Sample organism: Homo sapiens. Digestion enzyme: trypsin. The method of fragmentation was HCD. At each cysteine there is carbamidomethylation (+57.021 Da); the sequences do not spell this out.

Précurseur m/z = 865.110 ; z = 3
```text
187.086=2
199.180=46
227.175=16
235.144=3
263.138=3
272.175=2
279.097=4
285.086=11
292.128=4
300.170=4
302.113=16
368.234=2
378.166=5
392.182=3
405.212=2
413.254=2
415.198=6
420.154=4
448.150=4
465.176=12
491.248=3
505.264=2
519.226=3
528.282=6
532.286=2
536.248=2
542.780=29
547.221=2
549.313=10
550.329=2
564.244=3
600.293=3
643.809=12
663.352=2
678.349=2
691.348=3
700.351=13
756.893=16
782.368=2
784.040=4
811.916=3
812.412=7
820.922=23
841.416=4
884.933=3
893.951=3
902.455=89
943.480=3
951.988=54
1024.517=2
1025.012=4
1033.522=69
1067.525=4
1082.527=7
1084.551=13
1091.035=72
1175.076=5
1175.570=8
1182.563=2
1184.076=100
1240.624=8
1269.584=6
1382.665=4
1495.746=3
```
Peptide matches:
1. LLWDYVYQLLSDSRYENFIR (0.99)
Calculated monoisotopic mass: 2592.3013 Da
Share of listed intensity explained: 93%
Source protein: Transcription factor ETV6 (ETV6, P41212)
Organism: Homo sapiens
Neutral mass: 2592.308 Da
Residues the ladder does not order: S13-R14, Y15-E16, N17-R20
Matched peaks: y4 549.31, y6 +YE 841.42, y8 +SR 1084.55, y8(2+) 542.78, y9(2+) +D 600.29, y10(2+) +S 643.81, y11(2+) +L 700.35, y12(2+) +L 756.89, y13(2+) +Q 820.92, y14(2+) +Y 902.46, y15(2+) +V 951.99, y16(2+) +Y 1033.52, y17(2+) +D 1091.04, y18(2+) +W 1184.08, y19(2+) +L 1240.62, b2 +LL 227.18, b3 +W 413.25, b4 +D 528.28, b5 +Y 691.35, y4-17 532.29, y8-17 1067.53, y9-17 1182.56, y10-17 1269.58, y11-17 1382.67, y12-17 1495.75, y13-18(2+) 811.92, y13-17(2+) 812.41, y15-17(2+) 943.48, y16-18(2+) 1024.52, y16-17(2+) 1025.01, y17-17(2+) 1082.53, y18-18(2+) 1175.08, a2 199.18, a5 663.35, YV-28 internal 235.14, YV internal 263.14, LW-28 internal 272.18, DY internal 279.10, YQ internal 292.13, LW internal 300.17, WD internal 302.11, DYV internal 378.17, YQL internal 405.21, LWD internal 415.20, WDY internal 465.18, SRYE internal 536.25, WDYV internal 564.24, y18-18(2+) iso1 1175.57